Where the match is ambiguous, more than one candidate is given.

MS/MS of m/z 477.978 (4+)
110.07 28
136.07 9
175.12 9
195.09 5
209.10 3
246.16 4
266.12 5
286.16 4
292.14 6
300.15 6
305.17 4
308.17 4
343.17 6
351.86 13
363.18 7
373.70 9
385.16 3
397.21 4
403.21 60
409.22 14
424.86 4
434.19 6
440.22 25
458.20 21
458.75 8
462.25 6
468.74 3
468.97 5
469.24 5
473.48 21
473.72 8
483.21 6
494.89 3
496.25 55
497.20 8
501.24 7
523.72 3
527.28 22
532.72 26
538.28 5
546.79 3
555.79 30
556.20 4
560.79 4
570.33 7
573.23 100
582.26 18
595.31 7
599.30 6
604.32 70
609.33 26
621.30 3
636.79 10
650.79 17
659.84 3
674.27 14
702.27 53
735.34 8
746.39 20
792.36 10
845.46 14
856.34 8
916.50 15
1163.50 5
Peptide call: RGEDDEPGHAVHLSYAR, probability 0.99
Chemical formula: C80H121N27O28; Theoretical neutral mass: 1907.8874 Da; Share of listed intensity explained: 86%; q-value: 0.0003; Observed mass: 1907.883 Da; Residues the ladder does not order: R1-E3
Peak labels:
* 110.07 = immonium H
* 136.07 = immonium Y
* 175.12 = y1
* 195.09 = internal GH
* 209.10 = internal HA
* 246.16 = y2
* 266.12 = internal GHA
* 292.14 = internal PGH
* 305.17 = y5++
* 308.17 = internal HAV
* 343.17 = b3
* 351.86 = y9+++
* 363.18 = internal PGHA
* 373.70 = y6++
* 403.21 = y11+++
* 409.22 = y3
* 434.19 = b12+++
* 458.20 = b4
* 458.75 = y8++
* 462.25 = internal PGHAV
* 473.48 = precursor-H2O++++
* 473.72 = precursor-NH3++++
* 496.25 = y4
* 497.20 = b9++
* 523.72 = b10-H2O++
* 527.28 = y9++
* 532.72 = b10++
* 546.79 = y10-H2O++
* 555.79 = y10++
* 556.20 = b5-NH3
* 573.23 = b5
* 582.26 = b11++
* 595.31 = y11-H2O++
* 599.30 = internal PGHAVH
* 604.32 = y11++
* 609.33 = y5
* 650.79 = b12++
* 659.84 = y12-H2O++
* 674.27 = a6
* 702.27 = b6
* 746.39 = y6
* 845.46 = y7
* 856.34 = b8
* 916.50 = y8
* 1163.50 = b11

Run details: The study's record names Yarrowia lipolytica and Rhodotorula toruloides. Recorded for this sample: strain: IFO0880; material: cells; method: label-free data-dependent acquisition, Orbitrap Fusion Lumos. Proteolysis was carried out with trypsin. Tandem mass spectra were obtained by HCD.